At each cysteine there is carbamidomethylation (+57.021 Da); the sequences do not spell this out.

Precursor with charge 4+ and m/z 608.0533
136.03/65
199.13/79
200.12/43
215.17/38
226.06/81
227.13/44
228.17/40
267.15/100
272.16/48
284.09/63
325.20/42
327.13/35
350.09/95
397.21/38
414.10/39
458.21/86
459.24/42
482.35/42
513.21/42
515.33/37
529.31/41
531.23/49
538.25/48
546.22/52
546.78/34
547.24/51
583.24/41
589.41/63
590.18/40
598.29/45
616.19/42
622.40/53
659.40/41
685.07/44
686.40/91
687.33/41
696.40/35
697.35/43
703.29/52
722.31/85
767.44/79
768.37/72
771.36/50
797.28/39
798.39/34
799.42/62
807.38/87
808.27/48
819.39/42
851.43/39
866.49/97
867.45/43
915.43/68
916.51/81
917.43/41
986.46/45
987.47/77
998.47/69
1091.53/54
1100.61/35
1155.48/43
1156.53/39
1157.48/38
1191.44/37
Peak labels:
m/z 284.09: y2 +HK
m/z 397.21: y3 +L
m/z 583.24: y5 +DA
m/z 696.40: y6 +I
m/z 767.44: y7 +A
m/z 866.49: y8 +V
m/z 1091.53: y10 +PQ
m/z 546.78: y10++
m/z 529.31: b4
m/z 807.38: b6 +DY
m/z 1191.44: b10
m/z 267.15: a2
m/z 136.03: Imm-Y
m/z 808.27: b6 13C
Leading candidate: FFPHDYPGETFPQVAIDALHK (prob. 99%)
PTMs: none
Mass error: -0.4 ppm
Explained intensity: 24%
Bonds covered: 10 of 20
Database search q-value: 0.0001
From protein: PBS lyase HEAT-like repeat (Tery_0980, Q117G3)
Organism: Trichodesmium erythraeum
Order not fixed by the main ion series: F1-H4, D5-Y6, P7-T10, P12-Q13, D17-A18, H20-K21

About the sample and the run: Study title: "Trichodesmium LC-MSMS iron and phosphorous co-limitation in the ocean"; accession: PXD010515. Sample organism: Trichodesmium erythraeum IMS101. Proteolytic enzyme: trypsin. Instrument used: Orbitrap Fusion. Fragment m/z values are accurate only to about 0.5.